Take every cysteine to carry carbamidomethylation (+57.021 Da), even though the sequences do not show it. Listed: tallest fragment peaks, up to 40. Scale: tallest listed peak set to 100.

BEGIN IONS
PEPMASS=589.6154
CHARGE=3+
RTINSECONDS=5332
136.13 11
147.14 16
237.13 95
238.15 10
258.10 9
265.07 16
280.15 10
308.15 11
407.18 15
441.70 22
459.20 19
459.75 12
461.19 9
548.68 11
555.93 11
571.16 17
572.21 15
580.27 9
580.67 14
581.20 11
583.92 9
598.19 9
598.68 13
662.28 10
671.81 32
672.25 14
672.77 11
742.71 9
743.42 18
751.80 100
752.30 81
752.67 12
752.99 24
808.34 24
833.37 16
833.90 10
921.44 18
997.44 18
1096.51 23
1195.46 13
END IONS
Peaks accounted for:
y(1)	147.14
y(7)²⁺	441.70
y(8)	997.44
y(9)	1096.51
y(9)²⁺	548.68
y(10)	1195.46
y(10)²⁺	598.68
y(11)²⁺	671.81
y(12)²⁺	751.80
y(13)²⁺	833.37
y(13)³⁺	555.93
b(2)	265.07
b(3)-H2O	407.18
a(2)	237.13
precursor-H2O³⁺	583.92
Imm-Y	136.13
Peptide: TYCFVVDSKEEYVK
Posterior probability: 99%
Formula: C80H119N17O26S
Calculated mass: 1765.8233 Da
Protein's organism: Mus musculus

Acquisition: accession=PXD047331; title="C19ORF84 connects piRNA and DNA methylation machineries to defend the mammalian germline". Sample species: Mus musculus. The proteins had been digested by trypsin. Instrument: Orbitrap Fusion Lumos, HCD. Fragment tolerance: 0.5 m/z.